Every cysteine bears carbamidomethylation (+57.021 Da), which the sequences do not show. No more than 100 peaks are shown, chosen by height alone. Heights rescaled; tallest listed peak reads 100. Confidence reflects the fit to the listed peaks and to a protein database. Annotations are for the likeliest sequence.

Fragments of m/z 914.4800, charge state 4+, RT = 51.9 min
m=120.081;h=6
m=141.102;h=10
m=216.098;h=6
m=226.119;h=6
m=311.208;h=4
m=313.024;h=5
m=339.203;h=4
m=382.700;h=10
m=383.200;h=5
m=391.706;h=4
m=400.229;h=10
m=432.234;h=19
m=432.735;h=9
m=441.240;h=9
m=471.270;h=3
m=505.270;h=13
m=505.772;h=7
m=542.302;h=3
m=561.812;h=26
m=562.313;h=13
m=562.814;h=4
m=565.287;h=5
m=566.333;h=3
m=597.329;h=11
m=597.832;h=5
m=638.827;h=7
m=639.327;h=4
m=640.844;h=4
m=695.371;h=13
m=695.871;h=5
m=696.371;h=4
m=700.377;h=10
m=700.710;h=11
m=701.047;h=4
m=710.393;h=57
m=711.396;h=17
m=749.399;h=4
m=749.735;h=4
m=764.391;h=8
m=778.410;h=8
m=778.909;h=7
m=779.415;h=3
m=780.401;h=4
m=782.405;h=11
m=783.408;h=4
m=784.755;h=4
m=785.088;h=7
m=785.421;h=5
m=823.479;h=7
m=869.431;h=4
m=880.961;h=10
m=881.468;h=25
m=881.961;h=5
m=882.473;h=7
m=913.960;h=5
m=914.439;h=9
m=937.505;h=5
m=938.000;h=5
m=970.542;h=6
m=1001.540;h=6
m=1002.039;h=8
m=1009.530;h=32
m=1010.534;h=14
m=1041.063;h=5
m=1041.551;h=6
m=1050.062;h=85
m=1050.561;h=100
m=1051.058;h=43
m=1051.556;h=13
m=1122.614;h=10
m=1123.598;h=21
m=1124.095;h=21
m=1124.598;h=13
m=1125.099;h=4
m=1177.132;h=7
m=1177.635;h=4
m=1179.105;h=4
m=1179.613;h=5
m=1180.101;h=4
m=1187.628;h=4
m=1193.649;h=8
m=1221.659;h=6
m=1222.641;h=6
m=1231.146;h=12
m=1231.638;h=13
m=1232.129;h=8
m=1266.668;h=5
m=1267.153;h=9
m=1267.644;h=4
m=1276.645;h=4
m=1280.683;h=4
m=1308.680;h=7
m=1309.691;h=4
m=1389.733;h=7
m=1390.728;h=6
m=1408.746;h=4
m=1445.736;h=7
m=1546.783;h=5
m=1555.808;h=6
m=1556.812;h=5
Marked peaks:
400.229  y3
471.270  y4
542.302  y5
710.393  y7
823.479  y8
970.542  y9
1221.659  y12
1308.680  y13
1445.736  y14
1546.783  y15
880.961  y17 2+
937.505  y18 2+
1001.540  y20 2+
1050.062  y21 2+
700.377  y21 3+
749.399  y22 3+
1187.628  y23 2+
1231.146  y24 2+
1266.668  y25 2+
1123.598  b10
1041.063  y21-H2O 2+
1041.551  y21-NH3 2+
1179.105  y23-NH3 2+
1222.641  y24-NH3 2+
216.098  internal SQ
226.119  internal PQ
339.203  internal PGAI
120.081  immonium F
700.710  y21 3+ iso1
701.047  y21 3+ iso2
711.396  y7 iso1
749.735  y22 3+ iso1
938.000  y18 2+ iso1
1002.039  y20 2+ iso1
1050.561  y21 2+ iso1
1051.058  y21 2+ iso2
1051.556  y21 2+ iso3
1124.598  b10 iso1
1179.613  y23-NH3 2+ iso1
1231.638  y24 2+ iso1
1232.129  y24 2+ iso2
1309.691  y13 iso1
Shortlist: {"[Acetyl]-VIPSQESVQLASQFPGAITLTHSGGHFIPAAAPQR": 0.99}
Modifications: acetylation on the N-terminus; Chemical formula: C164H256N46O49; Calculated monoisotopic mass: 3653.8954 Da; Precursor error: -1.2 ppm; Backbone bonds with an ion: 18 of 34; Protein's organism: Homo sapiens; Precursor neutral mass: 3653.891 Da; Order not shown by the fragments: V1-L10, G16-A17, T19-L20, G24-H26, P29-A30, P33-R35

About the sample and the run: This one is from Homo sapiens. Protein cleavage by trypsin. Fragmentation mode: HCD.